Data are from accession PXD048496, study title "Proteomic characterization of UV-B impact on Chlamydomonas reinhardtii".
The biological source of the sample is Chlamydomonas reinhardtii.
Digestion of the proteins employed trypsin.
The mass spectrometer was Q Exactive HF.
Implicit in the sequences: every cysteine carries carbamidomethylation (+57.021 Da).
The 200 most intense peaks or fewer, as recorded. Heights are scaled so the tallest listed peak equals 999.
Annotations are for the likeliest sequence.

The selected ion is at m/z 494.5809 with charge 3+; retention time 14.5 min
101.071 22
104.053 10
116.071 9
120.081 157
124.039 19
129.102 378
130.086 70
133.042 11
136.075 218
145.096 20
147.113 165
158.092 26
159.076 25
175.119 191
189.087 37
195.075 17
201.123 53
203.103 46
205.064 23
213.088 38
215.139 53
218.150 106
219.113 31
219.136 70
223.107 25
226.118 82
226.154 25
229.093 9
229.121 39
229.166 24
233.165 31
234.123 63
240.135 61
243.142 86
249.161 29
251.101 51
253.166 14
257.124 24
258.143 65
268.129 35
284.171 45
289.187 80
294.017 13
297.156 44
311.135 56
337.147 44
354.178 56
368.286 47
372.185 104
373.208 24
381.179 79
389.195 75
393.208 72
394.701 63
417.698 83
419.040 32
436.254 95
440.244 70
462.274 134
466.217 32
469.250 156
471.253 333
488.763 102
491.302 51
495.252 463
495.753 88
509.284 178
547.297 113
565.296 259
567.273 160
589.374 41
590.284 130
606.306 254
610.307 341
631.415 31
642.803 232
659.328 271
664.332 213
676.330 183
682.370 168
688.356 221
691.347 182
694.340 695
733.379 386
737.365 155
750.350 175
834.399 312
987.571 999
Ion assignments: 147.113 = y1 +K, 218.150 = y2 +A, 289.187 = y3 +A, 145.096 = y3++, 436.254 = y4 +F, 565.296 = y5 +E, 694.340 = y6 +E, 243.142 = b2 +NK, 372.185 = b3 +E, 471.253 = b4 +V, 394.701 = b7++ +IGM[Oxidation], 129.102 = y1-H2O, 130.086 = y1-NH3, 201.123 = y2-NH3, 676.330 = y6-H2O, 834.399 = y8-CH4SO, 226.118 = b2-NH3, 354.178 = b3-H2O, 104.053 = Imm-M, 120.081 = Imm-F
Rank 1: NKEVIGM[Oxidation]EEFAAK [0.99]
Mods: oxidation on M7
Precursor error: -1.6 ppm
Explained intensity: 31%
Bond coverage: 9 of 12
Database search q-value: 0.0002
Source protein: Uncharacterized protein (CHLRE_03g200250v5, A8IXQ5)
Protein positions: 161-173
Species: Chlamydomonas reinhardtii
Precursor neutral mass: 1480.721 Da
Order taken from the database: N1-K2, I5-M7